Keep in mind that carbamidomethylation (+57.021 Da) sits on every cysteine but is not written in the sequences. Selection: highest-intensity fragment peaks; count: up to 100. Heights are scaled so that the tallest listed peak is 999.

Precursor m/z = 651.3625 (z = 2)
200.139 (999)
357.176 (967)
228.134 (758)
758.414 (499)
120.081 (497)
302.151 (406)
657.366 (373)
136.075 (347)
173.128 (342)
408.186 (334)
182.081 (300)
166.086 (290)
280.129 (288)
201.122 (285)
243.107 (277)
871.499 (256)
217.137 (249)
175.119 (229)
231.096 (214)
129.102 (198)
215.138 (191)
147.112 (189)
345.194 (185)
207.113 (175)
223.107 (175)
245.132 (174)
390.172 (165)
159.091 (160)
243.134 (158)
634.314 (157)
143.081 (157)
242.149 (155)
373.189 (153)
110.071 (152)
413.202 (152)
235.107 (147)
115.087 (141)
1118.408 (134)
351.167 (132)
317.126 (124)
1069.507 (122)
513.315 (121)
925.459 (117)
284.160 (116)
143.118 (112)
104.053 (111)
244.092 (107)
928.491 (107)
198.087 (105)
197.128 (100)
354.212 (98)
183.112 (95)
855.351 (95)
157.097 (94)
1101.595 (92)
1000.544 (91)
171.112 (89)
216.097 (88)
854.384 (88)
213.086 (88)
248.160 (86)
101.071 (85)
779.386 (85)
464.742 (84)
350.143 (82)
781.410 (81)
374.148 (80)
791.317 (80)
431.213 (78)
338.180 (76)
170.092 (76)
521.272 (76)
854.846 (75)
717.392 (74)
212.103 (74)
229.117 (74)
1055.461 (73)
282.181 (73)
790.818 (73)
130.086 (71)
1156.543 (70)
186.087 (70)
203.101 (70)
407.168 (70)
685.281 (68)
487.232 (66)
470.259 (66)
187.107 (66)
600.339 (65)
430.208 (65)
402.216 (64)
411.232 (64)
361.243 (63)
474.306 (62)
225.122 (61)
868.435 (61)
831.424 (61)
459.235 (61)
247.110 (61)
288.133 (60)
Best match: SLTELTGSPQLR - 90%
Bonds covered: 8 of 11
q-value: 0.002
Organism: Arabidopsis thaliana
Explained peaks: 758.414 y7, 657.366 y6, 173.128 a2, 201.122 b2, 871.499 y8, 175.119 y1, 413.202 b4-H2O, 513.315 y4, 284.160 b3-H2O, 183.112 b2-H2O, 1101.595 y10, 1000.544 y9, 101.071 immonium Q, 431.213 b4, 600.339 y5, 868.435 b9-H2O

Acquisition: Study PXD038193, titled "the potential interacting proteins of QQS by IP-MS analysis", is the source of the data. The biological source of the sample is Arabidopsis thaliana. The protease used was trypsin. Instrument: LTQ; fragmentation: HCD.